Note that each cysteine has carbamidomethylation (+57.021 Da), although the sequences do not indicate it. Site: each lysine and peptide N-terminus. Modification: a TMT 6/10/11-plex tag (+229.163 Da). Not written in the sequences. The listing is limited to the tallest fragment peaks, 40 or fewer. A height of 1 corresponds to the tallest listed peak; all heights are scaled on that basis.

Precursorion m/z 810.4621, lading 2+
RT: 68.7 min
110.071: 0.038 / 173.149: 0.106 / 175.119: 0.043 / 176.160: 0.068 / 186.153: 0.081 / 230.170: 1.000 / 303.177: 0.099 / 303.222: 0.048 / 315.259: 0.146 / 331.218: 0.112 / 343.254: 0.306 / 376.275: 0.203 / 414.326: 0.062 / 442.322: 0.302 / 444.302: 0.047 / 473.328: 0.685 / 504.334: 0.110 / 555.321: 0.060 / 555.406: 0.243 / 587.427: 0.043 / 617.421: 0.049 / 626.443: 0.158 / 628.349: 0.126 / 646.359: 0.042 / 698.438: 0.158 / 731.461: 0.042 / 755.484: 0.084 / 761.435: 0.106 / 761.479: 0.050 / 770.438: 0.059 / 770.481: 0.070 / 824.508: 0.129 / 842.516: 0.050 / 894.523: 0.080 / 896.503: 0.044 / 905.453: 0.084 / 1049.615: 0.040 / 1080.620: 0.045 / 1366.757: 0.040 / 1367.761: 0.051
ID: LVLAES[+79.9663]PQPK (almost certain)
PTMs: phosphorylation on S6 | Calculated mass: 1618.9101 Da | Mass error: -0.3 ppm | Matched intensity: 69% | Cleavages seen: 8 of 9 | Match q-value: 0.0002 | Protein: Protein FAM193A (FAM193A, P78312)
Interpreted peaks: 230.170 -> intact tag, 473.328 -> y2+, 343.254 -> b1+, 442.322 -> b2+, 555.406 -> b3+, 376.275 -> y1+, 698.438 -> y4+, 626.443 -> b4+, 315.259 -> a1+, 824.508 -> b6-H3PO4+, 755.484 -> b5+, 414.326 -> a2+, 761.479 -> prec-H3PO4++, 1080.620 -> y8-H3PO4+, 896.503 -> y6-H3PO4+, 1049.615 -> b8-H3PO4+

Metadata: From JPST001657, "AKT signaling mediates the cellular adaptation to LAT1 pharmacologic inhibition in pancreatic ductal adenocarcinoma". Taxonomy: Homo sapiens. The proteins underwent trypsin digestion. The measurements were made on Q Exactive.